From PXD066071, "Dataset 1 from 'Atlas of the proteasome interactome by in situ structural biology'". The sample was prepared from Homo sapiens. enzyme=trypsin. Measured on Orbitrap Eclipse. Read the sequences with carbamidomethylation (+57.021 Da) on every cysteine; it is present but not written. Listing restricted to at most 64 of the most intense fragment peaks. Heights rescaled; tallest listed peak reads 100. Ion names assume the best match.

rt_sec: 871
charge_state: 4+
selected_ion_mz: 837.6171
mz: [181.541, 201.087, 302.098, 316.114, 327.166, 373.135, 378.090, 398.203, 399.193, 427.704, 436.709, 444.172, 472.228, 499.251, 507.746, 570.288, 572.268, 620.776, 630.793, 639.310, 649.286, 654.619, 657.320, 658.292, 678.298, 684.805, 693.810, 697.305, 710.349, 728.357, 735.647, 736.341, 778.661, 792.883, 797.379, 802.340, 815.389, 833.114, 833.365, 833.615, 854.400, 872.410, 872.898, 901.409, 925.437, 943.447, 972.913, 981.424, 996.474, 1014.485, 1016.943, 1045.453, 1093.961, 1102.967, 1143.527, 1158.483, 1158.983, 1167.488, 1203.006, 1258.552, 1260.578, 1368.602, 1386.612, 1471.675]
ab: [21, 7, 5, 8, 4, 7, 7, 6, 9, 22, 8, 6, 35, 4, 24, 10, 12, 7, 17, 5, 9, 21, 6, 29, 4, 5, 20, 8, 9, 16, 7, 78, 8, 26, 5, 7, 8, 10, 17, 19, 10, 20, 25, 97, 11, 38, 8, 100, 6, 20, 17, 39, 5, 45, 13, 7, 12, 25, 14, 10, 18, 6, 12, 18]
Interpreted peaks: 981.42 [y16²⁺] | 901.41 [y15²⁺] | 736.34 [y12²⁺] | 1102.97 [y19²⁺] | 1045.45 [y18²⁺] | 943.45 [b12] | 792.88 [y13²⁺] | 872.90 [y14²⁺] | 1167.49 [y20²⁺] | 654.62 [y16³⁺] | 1014.49 [b13] | 872.41 [b11] | 833.62 [parent-NH3⁴⁺ iso1] | 1260.58 [y10] | 1471.68 [y12] | 630.79 [y10²⁺] | 833.37 [parent-NH3⁴⁺] | 1016.94 [y17²⁺] | 728.36 [b9] | 1203.01 [y21²⁺] | 1143.53 [b14] | 1386.61 [b17] | 1158.98 [y20-NH3²⁺] | 925.44 [b12-H2O] | 1258.55 [b15] | 570.29 [b7] | 833.11 [parent-H2O⁴⁺] | 854.40 [b11-H2O] | 710.35 [b9-H2O] | 815.39 [b10] | 972.91 [y16-NH3²⁺] | 697.31 [y18³⁺] | 316.11 [int(AED)] | 778.66 [y20³⁺] | 1158.48 [y20-H2O²⁺] | 378.09 [int(CGC)] | 201.09 [int(AE)] | 802.34 [y21³⁺] | 373.14 [int(AEDG)] | 735.65 [y19³⁺] | 657.32 [b8] | 996.47 [b13-H2O] | 398.20 [b5] | 1368.60 [b17-H2O] | 797.38 [b10-H2O] | 639.31 [b8-H2O] | 302.10 [int(EDG)] | 1093.96 [y19-H2O²⁺] | 327.17 [b4] | 678.30 [y17³⁺] | 499.25 [b6]
Hits:
* PTGAATASASGAAEDGACGCLPNPGTFEECHRK	75%